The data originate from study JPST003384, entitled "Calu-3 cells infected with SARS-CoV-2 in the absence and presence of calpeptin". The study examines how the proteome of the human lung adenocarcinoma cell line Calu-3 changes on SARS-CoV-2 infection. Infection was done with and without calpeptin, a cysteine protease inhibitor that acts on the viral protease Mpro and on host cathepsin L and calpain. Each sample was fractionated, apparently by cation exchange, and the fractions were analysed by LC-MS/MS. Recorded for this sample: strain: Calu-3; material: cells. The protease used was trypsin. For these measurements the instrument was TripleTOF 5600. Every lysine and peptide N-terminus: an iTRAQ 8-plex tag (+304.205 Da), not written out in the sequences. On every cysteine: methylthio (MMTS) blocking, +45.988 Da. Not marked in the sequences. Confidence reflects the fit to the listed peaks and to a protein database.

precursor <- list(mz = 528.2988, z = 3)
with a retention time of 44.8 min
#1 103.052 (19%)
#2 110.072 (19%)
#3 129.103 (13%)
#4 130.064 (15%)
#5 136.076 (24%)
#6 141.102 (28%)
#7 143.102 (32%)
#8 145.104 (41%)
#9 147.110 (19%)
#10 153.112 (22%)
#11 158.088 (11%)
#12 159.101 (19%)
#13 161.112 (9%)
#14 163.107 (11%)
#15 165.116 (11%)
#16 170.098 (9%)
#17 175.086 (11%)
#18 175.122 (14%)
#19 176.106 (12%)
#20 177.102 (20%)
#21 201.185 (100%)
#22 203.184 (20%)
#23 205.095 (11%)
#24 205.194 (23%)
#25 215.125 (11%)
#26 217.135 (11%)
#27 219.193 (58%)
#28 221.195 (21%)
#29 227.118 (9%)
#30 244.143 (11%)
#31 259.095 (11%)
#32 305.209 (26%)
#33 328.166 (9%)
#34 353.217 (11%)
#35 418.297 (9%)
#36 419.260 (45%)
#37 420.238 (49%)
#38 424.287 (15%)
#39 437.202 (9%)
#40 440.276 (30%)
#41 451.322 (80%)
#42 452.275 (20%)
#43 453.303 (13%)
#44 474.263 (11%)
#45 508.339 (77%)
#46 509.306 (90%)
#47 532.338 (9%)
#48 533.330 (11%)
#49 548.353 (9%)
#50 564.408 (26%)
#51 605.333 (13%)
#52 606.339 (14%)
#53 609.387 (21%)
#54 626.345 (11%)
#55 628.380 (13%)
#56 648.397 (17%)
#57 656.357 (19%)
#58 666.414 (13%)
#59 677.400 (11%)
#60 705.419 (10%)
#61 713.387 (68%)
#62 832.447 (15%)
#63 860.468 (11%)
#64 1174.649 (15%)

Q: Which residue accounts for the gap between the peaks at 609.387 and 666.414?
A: The gap amounts to 57.027; the matching residue is glycine (G) at residue mass 57.021.

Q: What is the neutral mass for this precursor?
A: M = (m/z − 1.00728) × 3 = 1581.875 Da.

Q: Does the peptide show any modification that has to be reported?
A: No, nothing to report.

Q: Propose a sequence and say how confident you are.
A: FGFGFGGTGK (firm, 99%)

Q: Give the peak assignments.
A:
353.22 y5-H2O++
424.29 a1
451.32 y1
452.28 b1
508.34 y2
509.31 b2
609.39 y3
628.38 a3
648.40 y4-H2O
666.41 y4
705.42 y5-H2O
713.39 b4
860.47 b5

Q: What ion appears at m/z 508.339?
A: The ion y2 accounts for m/z 508.339: the last 2 residues (GK), charge 1+.

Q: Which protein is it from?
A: ATP-dependent RNA helicase DDX1 (DDX1, Q92499), residues 163 to 172.

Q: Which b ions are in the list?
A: b1, b2, b4 and b5.